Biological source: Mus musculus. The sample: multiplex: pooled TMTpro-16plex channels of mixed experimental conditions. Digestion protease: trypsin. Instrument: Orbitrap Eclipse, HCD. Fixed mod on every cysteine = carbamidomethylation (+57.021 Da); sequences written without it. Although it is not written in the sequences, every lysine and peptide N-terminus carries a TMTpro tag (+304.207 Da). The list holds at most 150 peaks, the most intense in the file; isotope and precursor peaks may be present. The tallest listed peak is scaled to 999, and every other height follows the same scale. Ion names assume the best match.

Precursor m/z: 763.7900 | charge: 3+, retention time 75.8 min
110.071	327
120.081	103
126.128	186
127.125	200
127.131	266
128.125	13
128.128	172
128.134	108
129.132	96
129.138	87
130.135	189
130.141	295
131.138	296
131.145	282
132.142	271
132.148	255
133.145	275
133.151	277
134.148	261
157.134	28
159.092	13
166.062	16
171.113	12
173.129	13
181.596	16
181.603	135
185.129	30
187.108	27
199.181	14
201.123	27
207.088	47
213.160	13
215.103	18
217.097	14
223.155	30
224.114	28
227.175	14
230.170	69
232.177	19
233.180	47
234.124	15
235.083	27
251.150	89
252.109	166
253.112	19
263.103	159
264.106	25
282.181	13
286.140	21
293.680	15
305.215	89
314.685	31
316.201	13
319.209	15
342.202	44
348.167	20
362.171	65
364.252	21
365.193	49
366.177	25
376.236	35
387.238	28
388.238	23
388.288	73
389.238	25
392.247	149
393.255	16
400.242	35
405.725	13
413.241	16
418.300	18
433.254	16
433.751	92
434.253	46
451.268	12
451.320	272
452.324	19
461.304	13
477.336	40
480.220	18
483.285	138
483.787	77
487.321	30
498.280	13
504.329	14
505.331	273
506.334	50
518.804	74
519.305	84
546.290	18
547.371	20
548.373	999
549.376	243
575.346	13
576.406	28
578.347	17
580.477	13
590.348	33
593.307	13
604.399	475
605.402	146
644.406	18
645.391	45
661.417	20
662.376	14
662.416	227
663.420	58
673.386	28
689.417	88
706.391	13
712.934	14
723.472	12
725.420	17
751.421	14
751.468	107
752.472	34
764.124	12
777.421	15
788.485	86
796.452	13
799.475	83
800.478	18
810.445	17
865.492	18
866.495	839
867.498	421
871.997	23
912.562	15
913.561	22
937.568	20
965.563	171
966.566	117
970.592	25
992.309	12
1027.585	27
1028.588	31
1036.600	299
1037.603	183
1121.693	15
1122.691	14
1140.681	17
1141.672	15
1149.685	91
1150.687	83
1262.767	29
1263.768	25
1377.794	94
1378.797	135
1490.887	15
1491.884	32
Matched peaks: y1 (451.320); y2 (548.373); y3 (662.416); y4 (799.475); y4^2 (400.242); y5 (912.562); y6 (1027.585); b1 (392.247); b2 (505.331); b3 (604.399); b4 (751.468); b5 (866.495); b6 (965.563); b7 (1036.600); b8 (1149.685); b9 (1262.767); b10 (1377.794); b11 (1490.887); y3-H2O (644.406); y3-NH3 (645.391); b2-H2O (487.321); a1 (364.252); a2 (477.336); a3 (576.406); a4 (723.472); a6 (937.568); a8 (1121.693); int. AL-CO (157.134); int. VA (171.113); int. AL (185.129); int. DV-CO (187.108); int. LL-CO (199.181); int. LV (213.160); int. DV (215.103); int. LH-CO (223.155); int. HN-CO (224.114); int. LL (227.175); int. LH (251.150); int. HN (252.109); int. FD (263.103); int. DVA (286.140); int. LLD (342.202); int. VFD (362.171); int. LHN (365.193); int. DLH (366.177); int. ALLD (413.241); int. DLHN (480.220); imm(H) (110.071); imm(F) (120.081); whole tag (305.215); reporter (126.128); reporter (127.125); reporter (127.131); reporter (128.125); reporter (128.128); reporter (128.134); reporter (129.132); reporter (129.138); reporter (130.135); reporter (130.141); reporter (131.138); reporter (131.145); reporter (132.142); reporter (132.148); reporter (133.145); reporter (133.151); reporter (134.148); int. HN M+1 (253.112); int. FD M+1 (264.106); y1 M+1 (452.324); b2 M+1 (506.334); y2 M+1 (549.376); b3 M+1 (605.402); y3 M+1 (663.420); b4 M+1 (752.472); y4 M+1 (800.478); b5 M+1 (867.498); b6 M+1 (966.566); y6 M+1 (1028.588); b7 M+1 (1037.603); a8 M+1 (1122.691); b8 M+1 (1150.687); b9 M+1 (1263.768); b10 M+1 (1378.797)
Match: SLVFDVALLDLHNPK
Probability: 99%
Also possible: none found
Mods: only the fixed ones; Molecular formula: C94[13C]14H175N21[15N]4O28; Calculated monoisotopic mass: 2288.3389 Da; Precursor mass error: +4.0 ppm; Intensity explained: 84%; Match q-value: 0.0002; Protein match: Peptidyl-prolyl cis-trans isomerase FKBP9 (Fkbp9, Q9Z247); Position in protein: 243-257; Precursor neutral mass: 2288.348 Da; Residues whose order the peaks leave open: none